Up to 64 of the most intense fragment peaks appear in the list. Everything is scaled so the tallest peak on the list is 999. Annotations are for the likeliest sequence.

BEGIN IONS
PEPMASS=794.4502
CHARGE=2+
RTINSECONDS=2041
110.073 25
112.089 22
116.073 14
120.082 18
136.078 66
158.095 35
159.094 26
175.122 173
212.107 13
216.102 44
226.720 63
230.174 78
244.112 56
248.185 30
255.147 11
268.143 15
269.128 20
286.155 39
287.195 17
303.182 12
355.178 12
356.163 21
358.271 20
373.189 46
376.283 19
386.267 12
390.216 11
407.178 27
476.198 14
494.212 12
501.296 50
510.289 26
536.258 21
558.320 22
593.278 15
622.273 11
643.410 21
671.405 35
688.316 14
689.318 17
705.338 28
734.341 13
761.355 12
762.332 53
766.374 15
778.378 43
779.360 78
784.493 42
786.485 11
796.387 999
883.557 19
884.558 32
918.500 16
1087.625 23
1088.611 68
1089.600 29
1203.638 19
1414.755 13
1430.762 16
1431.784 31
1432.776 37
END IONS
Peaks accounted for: 175.12 [y1]; 230.17 [intact tag]; 501.30 [b3]; 784.49 [b6]; 671.41 [b5]; 158.10 [y1-NH3]; 705.34 [y7]; 1087.63 [y11]; 558.32 [b4]; 112.09 [R-NH3 immonium]; 643.41 [a5]; 358.27 [a2]; 883.56 [b7]; 120.08 [F immonium]; 287.20 [b1]; 688.32 [y7-NH3]; 386.27 [b2]
Suggested sequence: [+229.1629]-GVDGILVPGGFGDR
Probability: 0.99
Other candidates: none found
Cleavages seen: 8 of 13 | Measured neutral mass: 1586.886 Da | Residues whose order the peaks leave open: P8-D13

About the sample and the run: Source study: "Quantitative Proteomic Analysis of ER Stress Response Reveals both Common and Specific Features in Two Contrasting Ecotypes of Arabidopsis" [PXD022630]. Sampled organism(s): Arabidopsis thaliana. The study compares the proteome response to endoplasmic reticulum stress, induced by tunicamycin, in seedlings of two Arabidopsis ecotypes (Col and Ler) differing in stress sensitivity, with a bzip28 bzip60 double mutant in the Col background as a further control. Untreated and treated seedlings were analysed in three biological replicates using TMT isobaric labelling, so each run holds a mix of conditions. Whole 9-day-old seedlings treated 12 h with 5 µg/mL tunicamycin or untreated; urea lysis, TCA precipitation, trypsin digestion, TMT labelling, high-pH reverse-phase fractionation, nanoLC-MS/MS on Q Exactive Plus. Peptides were generated by digestion with trypsin. Peptide fragmentation: HCD.